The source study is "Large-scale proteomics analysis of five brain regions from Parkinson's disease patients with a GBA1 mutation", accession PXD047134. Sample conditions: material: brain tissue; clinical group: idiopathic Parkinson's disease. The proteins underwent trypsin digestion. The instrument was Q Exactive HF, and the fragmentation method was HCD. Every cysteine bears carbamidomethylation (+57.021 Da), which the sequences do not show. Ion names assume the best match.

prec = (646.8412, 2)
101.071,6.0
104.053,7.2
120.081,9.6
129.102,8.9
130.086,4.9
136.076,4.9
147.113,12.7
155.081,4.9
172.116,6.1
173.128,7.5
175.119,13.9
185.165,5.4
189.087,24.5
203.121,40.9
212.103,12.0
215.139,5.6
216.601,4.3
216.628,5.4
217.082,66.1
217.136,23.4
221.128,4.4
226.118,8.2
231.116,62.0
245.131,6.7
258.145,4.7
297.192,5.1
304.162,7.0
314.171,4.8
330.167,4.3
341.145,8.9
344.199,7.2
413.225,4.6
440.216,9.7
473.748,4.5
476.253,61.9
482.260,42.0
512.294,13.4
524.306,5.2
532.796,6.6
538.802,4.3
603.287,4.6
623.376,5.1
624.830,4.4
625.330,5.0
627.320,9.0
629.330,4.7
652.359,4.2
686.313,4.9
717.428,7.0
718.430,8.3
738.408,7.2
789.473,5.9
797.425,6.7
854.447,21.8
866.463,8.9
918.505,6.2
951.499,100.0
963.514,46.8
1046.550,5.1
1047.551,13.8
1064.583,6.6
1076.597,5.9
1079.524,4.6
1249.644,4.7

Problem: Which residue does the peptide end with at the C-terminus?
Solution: Lysine [K].

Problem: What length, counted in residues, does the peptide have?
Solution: It has 11 residues.

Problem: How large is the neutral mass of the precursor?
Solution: 1291.668 Da. Working: subtract the proton mass 1.00728 from the m/z, then multiply by 2.

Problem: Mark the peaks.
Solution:
m/z 147.113: y1 +K
m/z 524.306: y4 +YTI
m/z 623.376: y5 +V
m/z 738.408: y6 +D
m/z 866.463: y7 +Q
m/z 963.514: y8 +P
m/z 482.260: y8^2+
m/z 1076.597: y9 +L
m/z 538.802: y9^2+
m/z 217.082: b2 +SE
m/z 330.167: b3 +L
m/z 129.102: y1-18
m/z 130.086: y1-17
m/z 473.748: y8-17^2+
m/z 189.087: a2
m/z 341.145: internal-PQD
m/z 440.216: internal-PQDV
m/z 101.071: Q immonium
m/z 136.076: Y immonium

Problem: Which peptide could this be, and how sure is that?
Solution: SELPQDVYTIK
Estimated probability: 99%

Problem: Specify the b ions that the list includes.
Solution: b2 and b3.

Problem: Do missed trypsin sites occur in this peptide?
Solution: No missed cleavages.